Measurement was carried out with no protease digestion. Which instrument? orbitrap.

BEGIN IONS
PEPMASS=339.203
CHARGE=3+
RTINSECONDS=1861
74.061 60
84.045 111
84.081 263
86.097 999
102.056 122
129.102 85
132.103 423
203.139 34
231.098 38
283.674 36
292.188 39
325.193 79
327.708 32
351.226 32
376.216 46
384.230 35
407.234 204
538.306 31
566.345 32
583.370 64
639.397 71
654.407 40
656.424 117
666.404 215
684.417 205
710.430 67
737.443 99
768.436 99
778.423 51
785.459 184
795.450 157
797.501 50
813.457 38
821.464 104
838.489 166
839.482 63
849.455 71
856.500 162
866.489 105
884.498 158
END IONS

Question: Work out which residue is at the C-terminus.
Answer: Leucine or isoleucine, symbol L/I.

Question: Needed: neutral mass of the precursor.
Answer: From (m/z − 1.00728) × 3 we get 1014.587 Da.

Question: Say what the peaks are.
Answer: 132.10: y1 +L, 203.14: y2 +A, 583.37: b5, 292.19: b5++, 684.42: b6 +T, 813.46: b7 +E, 407.23: b7++, 884.50: b8 +A, 566.35: b5-NH3, 283.67: b5-NH3++, 666.40: b6-H2O, 795.45: b7-H2O, 866.49: b8-H2O, 656.42: a6, 856.50: a8, 231.10: int. TE, 74.06: imm(T), 84.05: imm(E-H2O), 84.08: imm(K-NH3), 86.10: imm(L/I), 102.06: imm(E)

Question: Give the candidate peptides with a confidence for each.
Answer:
* KLRGQTEAL, 0.98

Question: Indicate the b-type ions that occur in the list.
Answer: b5, b6, b7 and b8.

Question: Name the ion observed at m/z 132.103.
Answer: The peak at m/z 132.103 is y1: the last residue (L), charge 1+.

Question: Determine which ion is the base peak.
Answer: m/z 86.097 = imm(L/I); the immonium ion of leucine or isoleucine.